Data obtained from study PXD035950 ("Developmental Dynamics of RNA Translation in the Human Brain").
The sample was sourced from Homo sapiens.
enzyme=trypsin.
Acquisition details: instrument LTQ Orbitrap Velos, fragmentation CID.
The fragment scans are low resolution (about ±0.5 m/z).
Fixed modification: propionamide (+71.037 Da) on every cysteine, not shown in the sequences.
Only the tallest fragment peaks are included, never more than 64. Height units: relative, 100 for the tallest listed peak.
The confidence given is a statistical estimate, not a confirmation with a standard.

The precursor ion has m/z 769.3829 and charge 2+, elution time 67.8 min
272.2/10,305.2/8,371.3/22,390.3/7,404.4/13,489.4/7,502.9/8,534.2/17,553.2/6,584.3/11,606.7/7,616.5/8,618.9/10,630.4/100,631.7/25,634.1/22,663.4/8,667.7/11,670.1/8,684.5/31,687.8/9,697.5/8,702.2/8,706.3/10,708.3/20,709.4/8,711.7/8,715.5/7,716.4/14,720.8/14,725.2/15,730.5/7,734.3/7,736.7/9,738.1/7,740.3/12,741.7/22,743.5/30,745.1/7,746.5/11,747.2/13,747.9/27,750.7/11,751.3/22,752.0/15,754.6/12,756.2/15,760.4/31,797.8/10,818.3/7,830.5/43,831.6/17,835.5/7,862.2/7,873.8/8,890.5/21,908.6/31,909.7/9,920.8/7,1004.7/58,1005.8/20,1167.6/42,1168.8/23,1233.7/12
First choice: GDVVYCSLPEVGTK (99%)
Modifications: only the fixed ones
Formula: C67H108N16O23S
Calculated monoisotopic mass: 1536.7494 Da
Precursor error: +1.2 ppm
Matched intensity: 56%
Cleavages seen: 8 of 13
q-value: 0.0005
Order not shown by the fragments: G1-V3, P9-E10, G12-K14
Identified fragments:
272.2  b3
305.2  y3
371.3  b4
404.4  y4
502.9  y9^2+
534.2  b5
584.3  y10^2+
630.4  y6
634.1  y11^2+
708.3  b6
709.4  b6 13C
743.5  y7
760.4  precursor-18^2+
830.5  y8
831.6  y8 13C
890.5  b8-18
908.6  b8
909.7  b8 13C
1004.7  y9
1005.8  y9 13C
1167.6  y10
1168.8  y10 13C
1233.7  b11